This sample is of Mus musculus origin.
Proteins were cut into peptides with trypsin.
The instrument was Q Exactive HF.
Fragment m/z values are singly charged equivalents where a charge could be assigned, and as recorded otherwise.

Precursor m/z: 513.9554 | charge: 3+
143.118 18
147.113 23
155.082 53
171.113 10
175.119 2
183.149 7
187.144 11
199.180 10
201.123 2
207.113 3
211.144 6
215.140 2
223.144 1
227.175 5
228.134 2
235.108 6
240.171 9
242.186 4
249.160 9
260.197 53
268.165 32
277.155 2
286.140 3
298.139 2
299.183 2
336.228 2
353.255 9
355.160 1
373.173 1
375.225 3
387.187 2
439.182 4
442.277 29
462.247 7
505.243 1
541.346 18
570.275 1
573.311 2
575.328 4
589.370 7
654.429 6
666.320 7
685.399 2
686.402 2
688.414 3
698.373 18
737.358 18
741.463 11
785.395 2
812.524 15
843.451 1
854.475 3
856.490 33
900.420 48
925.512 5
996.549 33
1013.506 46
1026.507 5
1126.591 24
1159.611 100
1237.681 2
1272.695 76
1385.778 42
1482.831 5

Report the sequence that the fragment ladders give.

Precursor neutral mass is 1538.844 Da (m/z 513.9554, charge state 3+).

y ladder, read from the C-terminal end, beginning with water plus a proton (19.018):
y1 147.113: +128.095 = K
y2 260.197: +113.084 = L/I
y3 375.225: +115.028 = D
y ion 698.373: +323.148 = a gap that may be H + W (this step gives no order)
y ion 854.475: +156.102 = R
y ion 925.512: +71.037 = A
y ion 996.549: +71.037 = A
y ion 1159.611: +163.062 = Y
y ion 1272.695: +113.084 = L/I
y ion 1385.778: +113.083 = L/I
y ion 1482.831: +97.053 = P
From the final y ion to the whole peptide (MH+): 57.02 = G

Take a proton (1.007) as the start and read the b series from the N-terminus:
b2 155.082: +154.075 = a gap that may be G + P (this step gives no order)
b3 268.165: +113.083 = L/I

Together the steps give GPLLYAAR[gap 323.148]DLK, with each open stretch written as its mass. L = Leu or Ile.

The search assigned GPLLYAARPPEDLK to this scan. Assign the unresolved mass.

Gap 323.148 -> PPE (323.148)
Whole peptide: calculated 1538.846 Da, measured 1538.844.

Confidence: 0.99
Peak labels: 1159.611 [y10] | 1272.695 [y11] | 155.082 [b2] | 260.197 [y2] | 1385.778 [y12] | 996.549 [y9] | 268.165 [b3] | 147.113 [y1] | 698.373 [y6] | 199.180 [internal LL-CO] | 240.171 [a3] | 249.160 [internal LY-CO] | 183.149 [internal PL-CO] | 462.247 [internal YAAR] | 211.144 [internal PL] | 235.108 [internal YA] | 925.512 [y8] | 227.175 [internal LL] | 1482.831 [y13] | 242.186 [y2-H2O] | 439.182 [internal PPED] | 207.113 [internal YA-CO] | 375.225 [y3] | 854.475 [y7] | 299.183 [internal AAR] | 277.155 [internal LY]